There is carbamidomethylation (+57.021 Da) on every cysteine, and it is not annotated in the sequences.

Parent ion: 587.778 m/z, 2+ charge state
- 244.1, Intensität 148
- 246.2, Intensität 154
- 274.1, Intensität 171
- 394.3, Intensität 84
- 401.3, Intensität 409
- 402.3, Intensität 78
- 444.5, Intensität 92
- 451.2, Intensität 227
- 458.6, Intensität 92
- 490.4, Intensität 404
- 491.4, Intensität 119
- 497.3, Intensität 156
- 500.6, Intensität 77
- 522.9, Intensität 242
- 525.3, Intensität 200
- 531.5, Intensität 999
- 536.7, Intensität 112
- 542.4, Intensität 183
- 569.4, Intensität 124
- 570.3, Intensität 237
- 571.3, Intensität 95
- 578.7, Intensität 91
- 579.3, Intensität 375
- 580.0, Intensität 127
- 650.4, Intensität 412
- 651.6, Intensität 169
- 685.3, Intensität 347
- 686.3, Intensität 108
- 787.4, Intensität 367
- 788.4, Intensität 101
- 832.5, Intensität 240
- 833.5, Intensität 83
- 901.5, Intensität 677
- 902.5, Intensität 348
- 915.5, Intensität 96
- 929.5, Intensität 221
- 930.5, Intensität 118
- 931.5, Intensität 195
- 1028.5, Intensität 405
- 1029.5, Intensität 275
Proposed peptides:
1. ICNHCPFVK	99%
Modifications: only the fixed ones
Elemental formula: C51H79N15O13S2
Calculated mass: 1173.5423 Da
Matched intensity: 67%
Bonds covered: 7 of 8
Protein's organism: Thermaerobacillus caldiproteolyticus
Precursor neutral mass: 1173.541 Da
Termini: one end was not made by the enzyme
Assigned peaks: {"246.2": "a2 or y2", "274.1": "b2", "394.3": "y6++", "451.2": "y7++", "490.4": "y4", "491.4": "y4 M+1", "497.3": "a4", "525.3": "b4", "531.5": "y8++", "578.7": "prec-H2O++", "650.4": "y5", "651.6": "y5 M+1", "685.3": "b5", "686.3": "b5 M+1", "787.4": "y6", "788.4": "y6 M+1", "901.5": "y7", "902.5": "y7 M+1", "929.5": "b7", "930.5": "b7 M+1", "1028.5": "b8", "1029.5": "b8 M+1"}

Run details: Species of origin: Thermaerobacillus caldiproteolyticus. The sample: strain: 1A02591; material: culture supernatant (secretome); medium: casein medium (0.3% casein, 0.2% yeast extract, artificial seawater, pH 7.5); time: 12 h growth at 55°C; extract: TCA/acetone precipitated proteins, trypsin digest; genome: JAEILW000000000. Digestion of the proteins employed trypsin. Instrument and fragmentation method: LTQ Orbitrap Elite, CID. Low-resolution MS/MS; allow 0.5 m/z on fragment masses.